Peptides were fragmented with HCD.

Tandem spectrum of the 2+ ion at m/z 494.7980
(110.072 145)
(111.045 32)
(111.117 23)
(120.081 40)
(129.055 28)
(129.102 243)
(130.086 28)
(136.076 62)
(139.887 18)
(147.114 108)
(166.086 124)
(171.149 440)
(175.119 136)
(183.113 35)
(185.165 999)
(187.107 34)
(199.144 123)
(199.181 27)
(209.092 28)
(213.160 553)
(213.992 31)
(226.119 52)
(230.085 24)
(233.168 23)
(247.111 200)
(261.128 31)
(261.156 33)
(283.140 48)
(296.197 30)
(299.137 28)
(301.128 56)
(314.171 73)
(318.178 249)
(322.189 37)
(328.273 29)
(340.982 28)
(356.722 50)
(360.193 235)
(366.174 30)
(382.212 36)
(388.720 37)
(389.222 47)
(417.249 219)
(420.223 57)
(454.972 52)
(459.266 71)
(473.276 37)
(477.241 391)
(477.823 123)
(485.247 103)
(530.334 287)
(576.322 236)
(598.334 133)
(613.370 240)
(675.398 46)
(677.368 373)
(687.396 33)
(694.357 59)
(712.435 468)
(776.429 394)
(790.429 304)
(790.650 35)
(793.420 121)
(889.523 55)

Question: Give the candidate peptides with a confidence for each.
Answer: VLVM[Oxidation]LVGNK
Conf.: confident, 99%
Alternative assignments: none in contention

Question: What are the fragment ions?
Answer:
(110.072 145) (none)
(111.045 32) (none)
(111.117 23) (none)
(120.081 40) (none)
(129.055 28) (none)
(129.102 243) (y1-H2O)
(130.086 28) (y1-NH3)
(136.076 62) (none)
(139.887 18) (none)
(147.114 108) (y1)
(166.086 124) (none)
(171.149 440) (none)
(175.119 136) (none)
(183.113 35) (none)
(185.165 999) (a2)
(187.107 34) (none)
(199.144 123) (none)
(199.181 27) (none)
(209.092 28) (none)
(213.160 553) (b2)
(213.992 31) (none)
(226.119 52) (none)
(230.085 24) (none)
(233.168 23) (none)
(247.111 200) (internal-VM[Oxidation])
(261.128 31) (internal-M[Oxidation]L)
(261.156 33) (y2)
(283.140 48) (none)
(296.197 30) (none)
(299.137 28) (none)
(301.128 56) (none)
(314.171 73) (none)
(318.178 249) (y3)
(322.189 37) (none)
(328.273 29) (none)
(340.982 28) (none)
(356.722 50) (y7-CH4SO^2)
(360.193 235) (none)
(366.174 30) (none)
(382.212 36) (none)
(388.720 37) (y7^2)
(389.222 47) (none)
(417.249 219) (y4)
(420.223 57) (none)
(454.972 52) (none)
(459.266 71) (b4)
(473.276 37) (none)
(477.241 391) (none)
(477.823 123) (none)
(485.247 103) (none)
(530.334 287) (y5)
(576.322 236) (none)
(598.334 133) (none)
(613.370 240) (y6-CH4SO)
(675.398 46) (none)
(677.368 373) (y6)
(687.396 33) (none)
(694.357 59) (none)
(712.435 468) (y7-CH4SO)
(776.429 394) (y7)
(790.429 304) (none)
(790.650 35) (none)
(793.420 121) (none)
(889.523 55) (y8)

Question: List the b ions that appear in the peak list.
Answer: b2 and b4.